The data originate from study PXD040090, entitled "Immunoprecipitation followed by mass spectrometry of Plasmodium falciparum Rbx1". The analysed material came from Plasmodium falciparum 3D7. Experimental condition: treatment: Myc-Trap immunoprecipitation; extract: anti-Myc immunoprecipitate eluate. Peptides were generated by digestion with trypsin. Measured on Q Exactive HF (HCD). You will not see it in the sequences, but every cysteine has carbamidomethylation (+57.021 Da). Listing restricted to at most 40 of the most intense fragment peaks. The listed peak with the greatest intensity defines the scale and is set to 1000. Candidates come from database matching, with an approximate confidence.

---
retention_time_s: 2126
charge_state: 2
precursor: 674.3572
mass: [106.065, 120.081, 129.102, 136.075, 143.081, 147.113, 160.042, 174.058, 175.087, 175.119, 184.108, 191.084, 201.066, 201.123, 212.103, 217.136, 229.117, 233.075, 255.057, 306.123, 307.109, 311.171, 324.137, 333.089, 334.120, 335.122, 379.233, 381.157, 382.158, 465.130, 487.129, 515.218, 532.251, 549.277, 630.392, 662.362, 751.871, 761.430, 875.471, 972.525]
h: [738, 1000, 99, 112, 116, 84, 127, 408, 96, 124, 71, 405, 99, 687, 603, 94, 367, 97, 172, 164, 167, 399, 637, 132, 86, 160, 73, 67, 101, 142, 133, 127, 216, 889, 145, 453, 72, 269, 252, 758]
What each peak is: {"imm(F)": 120.08, "imm(Y)": 136.08, "y1": 175.12, "int. PN-CO": 184.11, "a2": 201.12, "int. PN": 212.10, "b2": 229.12, "int. PNV": 311.17, "y4-NH3": 532.25, "y4": 549.28, "y5": 662.36, "y6": 761.43, "y7": 875.47, "y8": 972.53}
Likeliest peptide: DLFPNVLPYNR [0.99]
PTMs: none
Formula: C63H94N16O17
Intensity explained: 57%
Bonds covered: 7 of 10
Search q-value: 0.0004
From protein: Serine/threonine protein kinase VPS15, putative (PF3D7_0823000, Q8IB64)
Position in protein: 93-103
Cleavage: one end was not made by the enzyme
Order not fixed by the main ion series: D1-L2, P8-N10